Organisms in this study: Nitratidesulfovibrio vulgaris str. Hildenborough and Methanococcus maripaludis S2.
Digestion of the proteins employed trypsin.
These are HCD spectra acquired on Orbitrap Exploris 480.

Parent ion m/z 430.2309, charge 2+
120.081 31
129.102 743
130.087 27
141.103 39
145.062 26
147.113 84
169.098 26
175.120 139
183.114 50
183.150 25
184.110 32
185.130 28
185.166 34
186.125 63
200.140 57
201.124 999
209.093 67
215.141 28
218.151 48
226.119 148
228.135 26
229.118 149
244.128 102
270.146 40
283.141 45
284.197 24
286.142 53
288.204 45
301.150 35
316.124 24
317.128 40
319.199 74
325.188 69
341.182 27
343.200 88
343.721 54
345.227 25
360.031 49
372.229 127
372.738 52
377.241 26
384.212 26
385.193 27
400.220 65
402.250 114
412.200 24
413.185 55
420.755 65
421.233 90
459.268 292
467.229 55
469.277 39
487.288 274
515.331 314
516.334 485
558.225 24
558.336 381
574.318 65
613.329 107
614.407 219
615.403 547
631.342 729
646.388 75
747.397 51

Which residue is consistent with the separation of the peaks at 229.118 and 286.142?
The difference is 57.024, which corresponds to glycine (G), residue mass 57.021.

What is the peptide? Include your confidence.
  DLGSPATAK, probability 99%

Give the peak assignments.
y1-H2O 129.102, y1-NH3 130.087, y1 147.113, y2-H2O 200.140, a2 201.124, y2 218.151, int. ATA-H2O 226.119, b2 229.118, int. ATA 244.128, int. PAT 270.146, b3 286.142, y3 319.199, int. PATA 341.182, y4-H2O 372.229, y5-H2O 469.277, y5 487.288, y6 574.318, y7-H2O 613.329, y7 631.342

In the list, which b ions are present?
b2 and b3.

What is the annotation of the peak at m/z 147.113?
m/z 147.113 is identified as y1, representing the last residue (K), charge 1+.

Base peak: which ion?
The peak at m/z 201.124 belongs to a2, i.e. the first 2 residues (DL), charge 1+, minus CO.